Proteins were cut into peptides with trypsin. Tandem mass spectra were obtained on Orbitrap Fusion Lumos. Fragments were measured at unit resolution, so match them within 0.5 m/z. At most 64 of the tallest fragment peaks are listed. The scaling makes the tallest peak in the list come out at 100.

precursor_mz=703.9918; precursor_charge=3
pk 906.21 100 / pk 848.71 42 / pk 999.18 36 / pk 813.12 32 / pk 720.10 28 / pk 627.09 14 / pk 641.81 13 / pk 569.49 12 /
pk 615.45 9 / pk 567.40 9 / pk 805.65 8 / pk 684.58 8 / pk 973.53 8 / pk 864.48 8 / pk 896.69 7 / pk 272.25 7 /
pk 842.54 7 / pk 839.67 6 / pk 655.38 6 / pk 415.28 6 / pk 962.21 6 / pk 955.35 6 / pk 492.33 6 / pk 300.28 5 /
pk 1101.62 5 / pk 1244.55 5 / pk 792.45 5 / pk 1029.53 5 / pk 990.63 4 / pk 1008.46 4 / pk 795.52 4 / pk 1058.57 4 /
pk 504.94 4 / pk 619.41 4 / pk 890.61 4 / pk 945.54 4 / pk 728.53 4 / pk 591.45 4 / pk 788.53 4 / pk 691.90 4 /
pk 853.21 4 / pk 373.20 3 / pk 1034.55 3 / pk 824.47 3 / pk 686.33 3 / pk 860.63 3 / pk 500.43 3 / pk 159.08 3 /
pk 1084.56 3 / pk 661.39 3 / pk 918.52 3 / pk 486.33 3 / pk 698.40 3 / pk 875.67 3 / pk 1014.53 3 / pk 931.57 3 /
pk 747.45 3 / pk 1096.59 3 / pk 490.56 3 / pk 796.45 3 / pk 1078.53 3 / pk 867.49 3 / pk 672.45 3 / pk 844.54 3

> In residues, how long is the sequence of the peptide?
The peptide has 18 residues.

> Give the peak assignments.
- 567.40: y5
- 795.52: y7
- 504.94: y9++
- 569.49: y10++
- 627.09: y11++
- 684.58: y12++
- 720.10: y13++
- 813.12: y14++
- 848.71: y15++
- 906.21: y16++
- 999.18: y17++
- 300.28: b2
- 415.28: b3
- 486.33: b4
- 672.45: b5
- 973.53: b8
- 1084.56: b9-H2O
- 272.25: a2
- 159.08: W immonium
- 796.45: y7 13C

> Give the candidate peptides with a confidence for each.
IWDAWADDEGRLDTAYGR, 0.99

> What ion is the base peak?
The ion at m/z 906.21 is y16++, corresponding to the last 16 residues (DAWADDEGRLDTAYGR), charge 2+.